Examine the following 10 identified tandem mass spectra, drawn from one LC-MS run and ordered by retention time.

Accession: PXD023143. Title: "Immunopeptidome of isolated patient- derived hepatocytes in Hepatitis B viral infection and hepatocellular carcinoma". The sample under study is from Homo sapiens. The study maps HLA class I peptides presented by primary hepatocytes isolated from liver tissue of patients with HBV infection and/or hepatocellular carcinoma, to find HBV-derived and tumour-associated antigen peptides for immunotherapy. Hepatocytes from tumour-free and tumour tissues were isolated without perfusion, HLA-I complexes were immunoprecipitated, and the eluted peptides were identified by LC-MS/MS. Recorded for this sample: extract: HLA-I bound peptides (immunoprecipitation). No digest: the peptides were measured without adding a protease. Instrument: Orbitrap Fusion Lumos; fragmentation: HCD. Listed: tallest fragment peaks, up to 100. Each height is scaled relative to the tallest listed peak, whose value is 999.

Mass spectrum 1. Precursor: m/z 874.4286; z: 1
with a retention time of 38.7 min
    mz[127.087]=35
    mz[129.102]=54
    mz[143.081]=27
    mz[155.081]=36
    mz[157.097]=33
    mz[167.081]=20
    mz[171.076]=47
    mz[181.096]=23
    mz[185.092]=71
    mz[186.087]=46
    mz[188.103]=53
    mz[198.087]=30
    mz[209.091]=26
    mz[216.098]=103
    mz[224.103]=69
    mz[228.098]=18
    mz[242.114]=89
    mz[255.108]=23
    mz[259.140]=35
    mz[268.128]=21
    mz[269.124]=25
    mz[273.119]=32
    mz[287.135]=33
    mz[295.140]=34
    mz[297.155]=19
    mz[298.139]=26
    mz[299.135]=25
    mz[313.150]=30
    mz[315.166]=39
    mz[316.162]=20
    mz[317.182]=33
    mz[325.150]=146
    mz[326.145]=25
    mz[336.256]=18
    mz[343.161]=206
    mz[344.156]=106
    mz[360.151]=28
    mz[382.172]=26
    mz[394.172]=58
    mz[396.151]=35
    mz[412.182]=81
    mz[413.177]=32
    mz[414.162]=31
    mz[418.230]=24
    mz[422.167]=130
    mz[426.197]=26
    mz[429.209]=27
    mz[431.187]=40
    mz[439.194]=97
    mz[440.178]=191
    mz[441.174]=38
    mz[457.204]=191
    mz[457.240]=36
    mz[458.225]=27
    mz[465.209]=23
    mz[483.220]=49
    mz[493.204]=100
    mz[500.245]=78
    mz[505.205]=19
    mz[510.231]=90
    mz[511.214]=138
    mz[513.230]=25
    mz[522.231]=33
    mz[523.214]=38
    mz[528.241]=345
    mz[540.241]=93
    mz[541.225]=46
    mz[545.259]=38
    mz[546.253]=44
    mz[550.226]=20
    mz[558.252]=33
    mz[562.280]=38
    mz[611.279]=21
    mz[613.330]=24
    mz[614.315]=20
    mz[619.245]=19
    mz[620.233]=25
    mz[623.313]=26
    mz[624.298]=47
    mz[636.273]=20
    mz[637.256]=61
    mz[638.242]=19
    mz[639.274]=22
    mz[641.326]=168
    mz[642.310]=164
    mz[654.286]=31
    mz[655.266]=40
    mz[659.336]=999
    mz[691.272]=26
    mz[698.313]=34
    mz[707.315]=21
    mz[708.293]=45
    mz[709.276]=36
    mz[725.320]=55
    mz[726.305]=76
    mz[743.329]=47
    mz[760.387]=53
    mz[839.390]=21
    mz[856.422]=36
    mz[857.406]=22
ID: NTPSGTNAL
Estimated confidence: 0.99
Other contenders: none close
Molecular formula: C35H59N11O15
Explained intensity: 63%
Stretches of unproven order: S4-G5, N7-A8
Peak assignments: 157.097 PS-CO internal | 167.081 PS-H2O internal | 185.092 PS internal | 186.087 NA internal | 188.103 a(2) | 216.098 b(2) | 224.103 PSG-H2O internal | 242.114 PSG internal | 255.108 GTN-H2O internal | 269.124 TNA-H2O internal | 273.119 GTN internal | 287.135 TNA internal | 313.150 b(3) | 317.182 y(3) | 343.161 TPSG internal | 344.156 GTNA internal | 360.151 SGTN internal | 382.172 b(4)-H2O | 418.230 y(4) | 429.209 a(5) | 439.194 b(5)-H2O | 440.178 b(5)-NH3 | 457.204 b(5) | 457.240 y(5)-H2O | 458.225 y(5)-NH3 | 528.241 PSGTNA internal | 540.241 b(6)-H2O | 541.225 b(6)-NH3 | 545.259 y(6)-NH3 | 558.252 b(6) | 562.280 y(6) | 641.326 y(7)-H2O | 642.310 y(7)-NH3 | 654.286 b(7)-H2O | 655.266 b(7)-NH3 | 659.336 y(7) | 725.320 b(8)-H2O | 726.305 b(8)-NH3 | 743.329 b(8) | 760.387 y(8) | 856.422 precursor-H2O | 857.406 precursor-NH3

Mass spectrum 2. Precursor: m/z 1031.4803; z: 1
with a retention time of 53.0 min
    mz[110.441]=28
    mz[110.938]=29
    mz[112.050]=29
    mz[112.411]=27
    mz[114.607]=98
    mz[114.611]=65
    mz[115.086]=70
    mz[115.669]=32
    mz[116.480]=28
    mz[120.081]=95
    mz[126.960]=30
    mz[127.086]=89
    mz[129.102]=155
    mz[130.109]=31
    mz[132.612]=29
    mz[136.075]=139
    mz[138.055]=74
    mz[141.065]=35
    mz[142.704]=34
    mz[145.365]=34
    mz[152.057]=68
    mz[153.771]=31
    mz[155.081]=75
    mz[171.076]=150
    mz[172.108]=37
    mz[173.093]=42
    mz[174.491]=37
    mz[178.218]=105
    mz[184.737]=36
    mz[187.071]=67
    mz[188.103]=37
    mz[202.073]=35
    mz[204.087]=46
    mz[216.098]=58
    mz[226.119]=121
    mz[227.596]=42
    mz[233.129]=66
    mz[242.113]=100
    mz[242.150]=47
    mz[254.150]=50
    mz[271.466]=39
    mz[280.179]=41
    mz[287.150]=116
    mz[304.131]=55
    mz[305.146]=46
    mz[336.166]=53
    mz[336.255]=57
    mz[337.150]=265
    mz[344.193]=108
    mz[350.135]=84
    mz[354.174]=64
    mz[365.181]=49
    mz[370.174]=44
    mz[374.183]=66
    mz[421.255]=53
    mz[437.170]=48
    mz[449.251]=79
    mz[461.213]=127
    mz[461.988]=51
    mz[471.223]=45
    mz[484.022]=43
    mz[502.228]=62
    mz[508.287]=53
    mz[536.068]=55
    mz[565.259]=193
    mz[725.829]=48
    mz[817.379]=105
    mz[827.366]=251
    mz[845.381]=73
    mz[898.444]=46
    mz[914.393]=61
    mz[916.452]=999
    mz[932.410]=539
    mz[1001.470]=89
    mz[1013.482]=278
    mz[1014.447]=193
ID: DAYSSFRSV
Estimated confidence: 0.99
Other contenders: none close
Molecular formula: C45H66N12O16
Explained intensity: 29%
Stretches of unproven order: F6-R7
Peak assignments: 120.081 imm F | 136.075 imm Y | 187.071 b(2) | 350.135 b(3) | 437.170 b(4) | 508.287 y(4) | 827.366 b(7) | 898.444 y(8)-H2O | 914.393 b(8) | 916.452 y(8) | 1014.447 precursor-NH3

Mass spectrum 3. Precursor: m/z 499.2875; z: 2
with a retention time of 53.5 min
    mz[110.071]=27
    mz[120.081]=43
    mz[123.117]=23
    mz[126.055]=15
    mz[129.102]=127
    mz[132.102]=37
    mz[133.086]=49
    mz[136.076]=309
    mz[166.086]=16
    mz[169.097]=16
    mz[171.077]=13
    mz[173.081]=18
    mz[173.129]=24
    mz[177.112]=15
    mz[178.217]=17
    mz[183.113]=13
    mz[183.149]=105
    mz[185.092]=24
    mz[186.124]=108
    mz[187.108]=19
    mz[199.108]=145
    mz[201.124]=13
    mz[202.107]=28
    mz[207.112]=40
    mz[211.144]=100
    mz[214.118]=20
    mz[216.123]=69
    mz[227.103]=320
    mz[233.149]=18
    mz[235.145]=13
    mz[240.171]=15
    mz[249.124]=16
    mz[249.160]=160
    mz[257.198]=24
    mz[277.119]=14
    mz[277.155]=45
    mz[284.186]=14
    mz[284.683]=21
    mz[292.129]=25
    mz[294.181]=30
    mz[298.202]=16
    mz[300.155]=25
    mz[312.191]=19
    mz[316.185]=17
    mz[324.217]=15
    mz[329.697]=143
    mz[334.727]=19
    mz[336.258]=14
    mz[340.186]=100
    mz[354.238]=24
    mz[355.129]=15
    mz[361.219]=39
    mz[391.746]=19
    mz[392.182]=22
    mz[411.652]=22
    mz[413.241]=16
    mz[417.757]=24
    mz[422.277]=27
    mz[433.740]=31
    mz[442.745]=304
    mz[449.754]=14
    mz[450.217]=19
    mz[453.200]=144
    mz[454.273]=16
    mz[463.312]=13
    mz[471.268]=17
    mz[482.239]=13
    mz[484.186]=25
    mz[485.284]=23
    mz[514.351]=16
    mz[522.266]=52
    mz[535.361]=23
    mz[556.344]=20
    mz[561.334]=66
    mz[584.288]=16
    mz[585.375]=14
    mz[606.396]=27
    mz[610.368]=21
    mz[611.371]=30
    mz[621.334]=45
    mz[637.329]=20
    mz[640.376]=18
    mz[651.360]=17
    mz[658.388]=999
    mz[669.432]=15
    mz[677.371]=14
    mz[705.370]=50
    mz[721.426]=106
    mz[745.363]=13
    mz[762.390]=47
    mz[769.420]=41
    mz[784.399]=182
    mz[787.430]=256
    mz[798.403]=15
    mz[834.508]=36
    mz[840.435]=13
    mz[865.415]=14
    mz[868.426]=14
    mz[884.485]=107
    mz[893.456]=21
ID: LPEPSIRSV
Estimated confidence: 0.99
Other contenders: none close
Molecular formula: C44H76N12O14
Explained intensity: 51%
Stretches of unproven order: S5-I6, R7-V9
Peak assignments: 173.129 SI-CO internal | 183.113 SI-H2O internal | 183.149 a(2) | 185.092 PS internal | 187.108 y(2)-H2O | 199.108 PE-CO internal | 201.124 SI internal | 211.144 b(2) | 227.103 PE internal | 312.191 a(3) | 329.697 y(6) 2+ | 340.186 b(3) | 361.219 y(3) | 433.740 y(8)-H2O 2+ | 442.745 y(8) 2+ | 454.273 PSIR internal | 561.334 y(5) | 640.376 y(6)-H2O | 658.388 y(6) | 769.420 y(7)-H2O | 787.430 y(7) | 884.485 y(8)

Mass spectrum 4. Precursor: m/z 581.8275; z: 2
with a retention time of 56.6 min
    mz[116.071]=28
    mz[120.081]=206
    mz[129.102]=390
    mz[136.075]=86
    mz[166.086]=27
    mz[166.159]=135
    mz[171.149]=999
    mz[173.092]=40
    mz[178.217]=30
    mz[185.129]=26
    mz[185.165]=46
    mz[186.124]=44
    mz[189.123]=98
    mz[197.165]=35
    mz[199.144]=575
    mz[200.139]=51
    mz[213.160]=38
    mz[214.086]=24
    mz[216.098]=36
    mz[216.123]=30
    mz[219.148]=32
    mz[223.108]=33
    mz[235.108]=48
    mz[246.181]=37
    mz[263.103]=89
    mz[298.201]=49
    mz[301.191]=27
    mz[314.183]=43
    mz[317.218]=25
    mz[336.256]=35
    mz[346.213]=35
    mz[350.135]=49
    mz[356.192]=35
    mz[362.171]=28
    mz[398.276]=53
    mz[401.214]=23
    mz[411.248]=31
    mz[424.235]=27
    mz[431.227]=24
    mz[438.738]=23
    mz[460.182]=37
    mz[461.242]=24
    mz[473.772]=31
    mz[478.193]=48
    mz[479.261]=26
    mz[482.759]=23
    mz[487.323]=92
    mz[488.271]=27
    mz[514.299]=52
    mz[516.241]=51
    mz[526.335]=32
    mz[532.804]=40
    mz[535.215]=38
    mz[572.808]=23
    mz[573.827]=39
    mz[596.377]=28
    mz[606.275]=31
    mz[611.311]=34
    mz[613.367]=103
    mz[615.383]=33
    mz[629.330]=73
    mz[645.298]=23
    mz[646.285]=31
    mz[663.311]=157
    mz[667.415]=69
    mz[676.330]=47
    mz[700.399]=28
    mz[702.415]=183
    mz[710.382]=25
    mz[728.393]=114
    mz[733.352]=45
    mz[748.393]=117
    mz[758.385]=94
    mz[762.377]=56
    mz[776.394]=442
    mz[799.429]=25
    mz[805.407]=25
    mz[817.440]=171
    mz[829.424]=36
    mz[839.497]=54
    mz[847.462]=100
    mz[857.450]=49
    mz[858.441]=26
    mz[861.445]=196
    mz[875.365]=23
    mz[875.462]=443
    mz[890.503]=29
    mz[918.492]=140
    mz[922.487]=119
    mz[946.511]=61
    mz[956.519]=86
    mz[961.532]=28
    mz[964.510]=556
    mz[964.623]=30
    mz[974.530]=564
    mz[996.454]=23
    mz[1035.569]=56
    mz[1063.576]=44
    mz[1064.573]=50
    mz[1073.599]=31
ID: VVFDSQGKLVA
Estimated confidence: 0.99
Other contenders: none close
Molecular formula: C53H87N13O16
Explained intensity: 52%
Stretches of unproven order: none
Peak assignments: 120.081 imm F | 171.149 a(2) | 185.165 LV-CO internal | 186.124 GK internal | 189.123 y(2) | 199.144 b(2) | 213.160 LV internal | 216.098 SQ internal | 235.108 FD-CO internal | 263.103 FD internal | 314.183 QGK internal | 346.213 b(3) | 350.135 FDS internal | 362.171 VFD internal | 398.276 GKLV internal | 401.214 SQGK internal | 431.227 b(8) 2+ | 461.242 b(4) | 478.193 FDSQ internal | 479.261 b(9)-NH3 2+ | 482.759 y(9) 2+ | 487.323 y(5) | 615.383 y(6) | 676.330 b(6) | 702.415 y(7) | 733.352 b(7) | 799.429 y(8)-H2O | 817.440 y(8) | 861.445 b(8) | 956.519 b(9)-H2O | 964.510 y(9) | 974.530 b(9) | 1063.576 y(10) | 1064.573 y(10) 13C | 1073.599 b(10)

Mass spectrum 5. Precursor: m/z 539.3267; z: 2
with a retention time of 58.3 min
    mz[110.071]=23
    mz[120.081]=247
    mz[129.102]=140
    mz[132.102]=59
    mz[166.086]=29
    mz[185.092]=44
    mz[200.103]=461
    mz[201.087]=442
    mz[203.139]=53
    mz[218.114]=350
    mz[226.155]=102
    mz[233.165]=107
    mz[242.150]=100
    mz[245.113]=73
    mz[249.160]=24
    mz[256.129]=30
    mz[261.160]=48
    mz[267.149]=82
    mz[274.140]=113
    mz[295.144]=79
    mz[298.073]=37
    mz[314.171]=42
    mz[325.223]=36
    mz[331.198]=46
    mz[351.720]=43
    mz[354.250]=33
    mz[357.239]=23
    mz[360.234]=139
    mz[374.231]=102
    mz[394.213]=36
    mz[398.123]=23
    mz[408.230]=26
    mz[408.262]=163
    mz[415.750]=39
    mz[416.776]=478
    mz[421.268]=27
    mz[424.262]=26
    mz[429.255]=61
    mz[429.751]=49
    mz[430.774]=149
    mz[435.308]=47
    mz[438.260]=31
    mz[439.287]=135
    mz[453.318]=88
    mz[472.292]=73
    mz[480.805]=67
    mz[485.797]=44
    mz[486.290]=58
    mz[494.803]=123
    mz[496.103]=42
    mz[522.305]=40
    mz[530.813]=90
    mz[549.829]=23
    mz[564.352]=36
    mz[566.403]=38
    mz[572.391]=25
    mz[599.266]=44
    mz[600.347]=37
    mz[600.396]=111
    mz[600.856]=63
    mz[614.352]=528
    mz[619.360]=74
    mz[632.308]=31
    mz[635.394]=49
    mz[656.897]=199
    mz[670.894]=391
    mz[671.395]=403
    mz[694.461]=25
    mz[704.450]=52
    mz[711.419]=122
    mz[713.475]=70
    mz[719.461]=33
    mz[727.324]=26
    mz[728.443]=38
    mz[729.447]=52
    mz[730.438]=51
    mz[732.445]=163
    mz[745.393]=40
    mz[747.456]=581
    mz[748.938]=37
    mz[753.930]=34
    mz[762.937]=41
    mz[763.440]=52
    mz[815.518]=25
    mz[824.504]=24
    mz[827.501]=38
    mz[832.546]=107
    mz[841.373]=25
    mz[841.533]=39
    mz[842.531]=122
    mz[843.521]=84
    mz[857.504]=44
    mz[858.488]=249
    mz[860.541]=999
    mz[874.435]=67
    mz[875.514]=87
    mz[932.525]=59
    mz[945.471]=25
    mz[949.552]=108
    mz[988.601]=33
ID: KPKVFFIQA
Estimated confidence: 0.99
Other contenders: none close
Molecular formula: C54H84N12O11
Explained intensity: 47%
Stretches of unproven order: none
Peak assignments: 120.081 imm F | 200.103 y(2)-H2O | 201.087 y(2)-NH3 | 218.114 y(2) | 226.155 b(2) | 314.171 y(3)-NH3 | 325.223 PKV internal | 331.198 y(3) | 354.250 b(3) | 374.231 b(6) 2+ | 394.213 VFF internal | 408.230 FFI internal | 430.774 b(7) 2+ | 435.308 b(4)-H2O | 453.318 b(4) | 472.292 PKVF internal | 485.797 b(8)-H2O 2+ | 486.290 b(8)-NH3 2+ | 494.803 b(8) 2+ | 522.305 KVFF internal | 530.813 precursor-NH3 2+ | 619.360 PKVFF internal | 719.461 a(6) | 729.447 b(6)-H2O | 732.445 PKVFFI internal | 747.456 b(6) | 832.546 a(7) | 842.531 b(7)-H2O | 860.541 b(7) | 932.525 y(8)-NH3 | 949.552 y(8) | 988.601 b(8)

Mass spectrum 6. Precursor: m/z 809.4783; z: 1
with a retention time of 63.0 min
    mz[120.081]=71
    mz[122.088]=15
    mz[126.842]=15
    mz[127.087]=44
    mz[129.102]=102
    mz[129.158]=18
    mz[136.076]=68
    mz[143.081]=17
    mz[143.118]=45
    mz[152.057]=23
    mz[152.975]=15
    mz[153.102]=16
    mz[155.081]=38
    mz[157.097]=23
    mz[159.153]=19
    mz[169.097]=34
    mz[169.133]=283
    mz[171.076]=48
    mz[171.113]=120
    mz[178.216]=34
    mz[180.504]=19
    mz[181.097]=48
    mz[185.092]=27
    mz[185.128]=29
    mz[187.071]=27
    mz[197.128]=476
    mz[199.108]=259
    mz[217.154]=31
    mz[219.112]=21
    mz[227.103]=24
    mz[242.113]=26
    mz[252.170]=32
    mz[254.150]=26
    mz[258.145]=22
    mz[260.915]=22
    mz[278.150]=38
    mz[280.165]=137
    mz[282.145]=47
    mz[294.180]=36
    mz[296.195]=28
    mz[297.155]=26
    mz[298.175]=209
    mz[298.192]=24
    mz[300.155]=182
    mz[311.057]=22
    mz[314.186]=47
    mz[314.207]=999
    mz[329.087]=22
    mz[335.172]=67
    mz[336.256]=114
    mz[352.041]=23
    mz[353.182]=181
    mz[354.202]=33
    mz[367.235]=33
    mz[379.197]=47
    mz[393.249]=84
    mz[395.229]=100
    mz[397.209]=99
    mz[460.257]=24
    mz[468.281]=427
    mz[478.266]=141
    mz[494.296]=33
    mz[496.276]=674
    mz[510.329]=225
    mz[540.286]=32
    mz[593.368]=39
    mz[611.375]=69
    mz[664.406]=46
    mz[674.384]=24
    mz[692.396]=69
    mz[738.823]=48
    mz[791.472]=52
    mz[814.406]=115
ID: TPTPVPVV
Estimated confidence: 0.99
Other contenders: none close
Molecular formula: C38H64N8O11
Explained intensity: 72%
Stretches of unproven order: T1-P2
Peak assignments: 169.133 PV-CO internal | 171.113 a(2) | 197.128 PV internal | 199.108 b(2) | 217.154 y(2) | 280.165 TPV-H2O internal | 294.180 PVP internal | 296.195 y(3)-H2O | 298.175 TPV internal | 300.155 b(3) | 314.207 y(3) | 379.197 b(4)-H2O | 393.249 PVPV internal | 395.229 PTPV internal | 397.209 b(4) | 468.281 a(5) | 478.266 b(5)-H2O | 496.276 b(5) | 510.329 y(5) | 593.368 y(6)-H2O | 611.375 y(6) | 664.406 a(7) | 674.384 b(7)-H2O | 692.396 b(7) | 791.472 precursor-H2O

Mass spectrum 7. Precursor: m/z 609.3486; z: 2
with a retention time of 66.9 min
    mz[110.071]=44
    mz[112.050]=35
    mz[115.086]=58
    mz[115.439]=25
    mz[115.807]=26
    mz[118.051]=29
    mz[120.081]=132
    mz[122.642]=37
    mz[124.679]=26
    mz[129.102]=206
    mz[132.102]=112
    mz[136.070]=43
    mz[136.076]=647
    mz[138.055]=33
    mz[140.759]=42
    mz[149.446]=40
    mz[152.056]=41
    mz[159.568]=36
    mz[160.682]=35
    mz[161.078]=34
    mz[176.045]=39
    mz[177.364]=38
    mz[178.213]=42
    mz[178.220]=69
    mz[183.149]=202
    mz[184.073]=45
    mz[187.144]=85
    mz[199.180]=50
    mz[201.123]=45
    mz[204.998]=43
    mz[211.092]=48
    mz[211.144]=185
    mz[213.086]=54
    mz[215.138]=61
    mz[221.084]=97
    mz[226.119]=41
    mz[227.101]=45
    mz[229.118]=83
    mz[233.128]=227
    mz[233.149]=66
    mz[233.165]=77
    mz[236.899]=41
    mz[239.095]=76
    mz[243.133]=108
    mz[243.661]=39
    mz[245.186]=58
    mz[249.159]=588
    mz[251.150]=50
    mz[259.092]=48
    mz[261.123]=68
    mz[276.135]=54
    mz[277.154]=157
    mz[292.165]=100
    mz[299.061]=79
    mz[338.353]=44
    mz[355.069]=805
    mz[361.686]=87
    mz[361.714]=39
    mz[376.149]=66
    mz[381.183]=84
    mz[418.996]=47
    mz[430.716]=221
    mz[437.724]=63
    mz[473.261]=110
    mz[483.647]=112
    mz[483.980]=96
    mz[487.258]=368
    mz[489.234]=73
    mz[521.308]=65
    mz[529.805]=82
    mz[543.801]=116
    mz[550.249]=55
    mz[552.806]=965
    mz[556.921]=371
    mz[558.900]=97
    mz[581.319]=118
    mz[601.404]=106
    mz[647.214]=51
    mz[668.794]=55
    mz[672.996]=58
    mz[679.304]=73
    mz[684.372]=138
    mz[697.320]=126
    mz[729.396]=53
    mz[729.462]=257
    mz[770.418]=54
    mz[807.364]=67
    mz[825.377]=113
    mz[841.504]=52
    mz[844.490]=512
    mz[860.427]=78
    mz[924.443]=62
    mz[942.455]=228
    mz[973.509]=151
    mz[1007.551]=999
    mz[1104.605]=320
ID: LPYDQTRVIL
Estimated confidence: 0.99
Other contenders: none close
Molecular formula: C56H92N14O16
Explained intensity: 44%
Stretches of unproven order: T6-R7
Peak assignments: 132.102 y(1) | 136.076 imm Y | 183.149 a(2) | 211.144 b(2) | 233.128 PY-CO internal | 245.186 y(2) | 261.123 PY internal | 376.149 PYD internal | 437.724 b(7) 2+ | 487.258 b(8) 2+ | 489.234 b(4) | 543.801 b(9) 2+ | 552.806 y(9) 2+ | 601.404 y(5) | 729.462 y(6) | 844.490 y(7) | 973.509 b(8) | 1007.551 y(8) | 1104.605 y(9)

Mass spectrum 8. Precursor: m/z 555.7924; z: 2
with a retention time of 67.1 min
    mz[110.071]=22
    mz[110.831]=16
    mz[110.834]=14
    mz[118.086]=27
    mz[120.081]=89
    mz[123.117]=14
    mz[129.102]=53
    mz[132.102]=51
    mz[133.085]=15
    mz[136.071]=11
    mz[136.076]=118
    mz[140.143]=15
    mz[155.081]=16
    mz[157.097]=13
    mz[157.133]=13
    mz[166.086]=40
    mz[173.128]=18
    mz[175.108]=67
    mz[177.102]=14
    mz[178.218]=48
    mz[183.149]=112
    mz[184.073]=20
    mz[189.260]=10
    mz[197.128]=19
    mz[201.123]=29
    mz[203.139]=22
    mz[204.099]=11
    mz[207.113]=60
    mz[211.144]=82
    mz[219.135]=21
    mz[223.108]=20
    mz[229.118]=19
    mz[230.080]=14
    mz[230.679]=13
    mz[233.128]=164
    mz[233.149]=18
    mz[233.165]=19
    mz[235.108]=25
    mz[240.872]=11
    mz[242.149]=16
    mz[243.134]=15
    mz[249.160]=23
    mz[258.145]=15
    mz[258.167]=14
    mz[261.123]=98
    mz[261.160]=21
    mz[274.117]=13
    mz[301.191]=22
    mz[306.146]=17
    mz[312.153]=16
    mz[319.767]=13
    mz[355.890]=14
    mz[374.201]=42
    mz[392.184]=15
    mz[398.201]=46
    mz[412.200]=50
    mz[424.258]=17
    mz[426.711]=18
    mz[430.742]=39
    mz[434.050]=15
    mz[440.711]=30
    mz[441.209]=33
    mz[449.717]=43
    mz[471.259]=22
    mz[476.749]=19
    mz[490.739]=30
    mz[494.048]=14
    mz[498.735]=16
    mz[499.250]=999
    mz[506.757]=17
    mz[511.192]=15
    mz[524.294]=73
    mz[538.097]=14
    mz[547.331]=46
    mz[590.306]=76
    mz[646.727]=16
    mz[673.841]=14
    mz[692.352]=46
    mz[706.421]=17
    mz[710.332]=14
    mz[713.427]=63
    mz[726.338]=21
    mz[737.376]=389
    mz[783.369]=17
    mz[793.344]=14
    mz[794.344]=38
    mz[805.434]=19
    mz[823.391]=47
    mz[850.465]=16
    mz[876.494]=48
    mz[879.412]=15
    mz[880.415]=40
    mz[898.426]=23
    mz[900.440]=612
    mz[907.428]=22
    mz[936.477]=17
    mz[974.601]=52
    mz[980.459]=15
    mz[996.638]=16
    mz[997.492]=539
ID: IPYFRQMGV
Estimated confidence: 0.99
Other contenders: none close
Molecular formula: C52H79N13O12S
Explained intensity: 65%
Stretches of unproven order: R5-Q6
Peak assignments: 118.086 y(1) | 120.081 imm F | 136.076 imm Y | 157.097 y(2)-H2O | 175.108 y(2) | 183.149 a(2) | 211.144 b(2) | 233.128 PY-CO internal | 261.123 PY internal | 306.146 y(3) | 490.739 y(8)-NH3 2+ | 499.250 y(8) 2+ | 590.306 y(5) | 692.352 PYFRQ internal | 737.376 y(6) | 805.434 b(6) | 823.391 PYFRQM internal | 900.440 y(7) | 936.477 b(7) | 980.459 y(8)-NH3 | 997.492 y(8)

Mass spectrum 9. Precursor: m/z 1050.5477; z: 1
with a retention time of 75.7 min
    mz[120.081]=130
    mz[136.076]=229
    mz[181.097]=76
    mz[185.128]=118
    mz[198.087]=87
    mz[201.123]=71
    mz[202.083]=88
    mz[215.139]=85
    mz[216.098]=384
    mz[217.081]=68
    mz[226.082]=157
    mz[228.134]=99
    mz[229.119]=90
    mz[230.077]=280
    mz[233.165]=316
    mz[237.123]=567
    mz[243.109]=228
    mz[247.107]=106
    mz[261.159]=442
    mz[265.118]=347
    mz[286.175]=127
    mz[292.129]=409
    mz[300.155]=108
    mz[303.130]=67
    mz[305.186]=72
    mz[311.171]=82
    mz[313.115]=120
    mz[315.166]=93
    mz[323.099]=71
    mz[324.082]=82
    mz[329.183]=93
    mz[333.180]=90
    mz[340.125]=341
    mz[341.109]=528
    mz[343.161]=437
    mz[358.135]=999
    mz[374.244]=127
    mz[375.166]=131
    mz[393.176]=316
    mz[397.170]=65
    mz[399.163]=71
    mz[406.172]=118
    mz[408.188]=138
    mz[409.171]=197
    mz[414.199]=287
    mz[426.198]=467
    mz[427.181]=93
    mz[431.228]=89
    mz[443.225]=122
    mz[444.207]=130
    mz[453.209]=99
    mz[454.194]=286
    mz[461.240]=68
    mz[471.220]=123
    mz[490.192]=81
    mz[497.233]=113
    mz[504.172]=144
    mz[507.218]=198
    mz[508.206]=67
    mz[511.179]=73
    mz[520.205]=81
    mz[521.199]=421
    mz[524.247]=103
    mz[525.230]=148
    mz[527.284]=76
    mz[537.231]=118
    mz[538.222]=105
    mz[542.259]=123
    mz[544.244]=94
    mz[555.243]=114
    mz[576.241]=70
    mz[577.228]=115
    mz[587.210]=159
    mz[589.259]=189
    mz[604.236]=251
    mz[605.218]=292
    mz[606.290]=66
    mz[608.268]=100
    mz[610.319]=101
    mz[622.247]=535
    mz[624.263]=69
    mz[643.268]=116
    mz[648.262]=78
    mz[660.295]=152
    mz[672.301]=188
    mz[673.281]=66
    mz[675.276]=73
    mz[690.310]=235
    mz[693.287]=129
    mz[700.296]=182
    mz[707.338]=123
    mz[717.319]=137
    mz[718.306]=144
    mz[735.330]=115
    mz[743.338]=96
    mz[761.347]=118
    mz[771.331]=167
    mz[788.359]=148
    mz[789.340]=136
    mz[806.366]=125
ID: TYQNDIALI
Estimated confidence: 0.99
Other contenders: none close
Molecular formula: C47H75N11O16
Explained intensity: 36%
Stretches of unproven order: T1-Y2
Peak assignments: 136.076 imm Y | 237.123 a(2) | 265.118 b(2) | 300.155 DIA internal | 343.161 NDI internal | 358.135 QND internal | 393.176 b(3) | 406.172 YQN internal | 414.199 NDIA internal | 471.220 QNDI internal | 490.192 b(4)-NH3 | 507.218 b(4) | 521.199 YQND internal | 604.236 b(5)-H2O | 605.218 b(5)-NH3 | 622.247 b(5) | 707.338 a(6) | 717.319 b(6)-H2O | 718.306 b(6)-NH3 | 735.330 b(6) | 788.359 b(7)-H2O | 789.340 b(7)-NH3 | 806.366 b(7)

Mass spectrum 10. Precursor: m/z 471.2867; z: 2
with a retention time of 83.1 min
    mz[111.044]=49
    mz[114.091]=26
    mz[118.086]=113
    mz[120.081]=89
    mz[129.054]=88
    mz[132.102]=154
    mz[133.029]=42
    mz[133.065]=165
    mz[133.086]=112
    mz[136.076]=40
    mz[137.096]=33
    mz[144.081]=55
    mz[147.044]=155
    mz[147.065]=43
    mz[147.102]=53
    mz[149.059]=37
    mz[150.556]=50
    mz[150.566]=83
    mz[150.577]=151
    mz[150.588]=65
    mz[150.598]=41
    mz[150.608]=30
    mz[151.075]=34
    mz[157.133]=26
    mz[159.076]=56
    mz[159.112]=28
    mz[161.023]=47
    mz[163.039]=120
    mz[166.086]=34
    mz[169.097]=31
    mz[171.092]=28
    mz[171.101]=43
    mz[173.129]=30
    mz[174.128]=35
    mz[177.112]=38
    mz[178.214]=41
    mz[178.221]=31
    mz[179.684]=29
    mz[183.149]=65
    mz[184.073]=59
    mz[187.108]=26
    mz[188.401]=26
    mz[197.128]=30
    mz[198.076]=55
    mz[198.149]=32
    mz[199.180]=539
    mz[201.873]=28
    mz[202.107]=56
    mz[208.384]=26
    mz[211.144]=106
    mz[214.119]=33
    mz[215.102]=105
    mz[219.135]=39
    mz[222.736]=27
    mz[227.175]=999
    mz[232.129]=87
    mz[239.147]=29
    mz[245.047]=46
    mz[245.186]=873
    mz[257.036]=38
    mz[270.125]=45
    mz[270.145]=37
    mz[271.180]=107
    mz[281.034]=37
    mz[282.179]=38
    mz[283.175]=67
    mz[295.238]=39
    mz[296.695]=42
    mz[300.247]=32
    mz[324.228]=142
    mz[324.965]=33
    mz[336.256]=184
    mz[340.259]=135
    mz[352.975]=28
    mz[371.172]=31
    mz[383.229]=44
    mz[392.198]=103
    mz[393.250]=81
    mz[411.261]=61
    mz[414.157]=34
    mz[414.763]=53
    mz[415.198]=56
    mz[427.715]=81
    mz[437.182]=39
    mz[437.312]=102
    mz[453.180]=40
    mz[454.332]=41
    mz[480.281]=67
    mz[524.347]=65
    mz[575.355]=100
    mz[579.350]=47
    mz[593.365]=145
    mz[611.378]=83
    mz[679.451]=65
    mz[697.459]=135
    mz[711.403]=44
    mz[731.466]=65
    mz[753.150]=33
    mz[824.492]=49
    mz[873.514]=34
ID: IPLLSSVNV
Estimated confidence: 0.90
Other contenders: none close
Molecular formula: C43H76N10O13
Explained intensity: 13%
Stretches of unproven order: I1-P2
Peak assignments: 118.086 y(1) | 183.149 a(2) | 211.144 b(2) | 214.119 y(2)-H2O | 215.102 y(2)-NH3 | 232.129 y(2) | 324.228 b(3) | 437.312 b(4) | 524.347 b(5) | 593.365 b(6)-H2O | 611.378 b(6) | 824.492 b(8)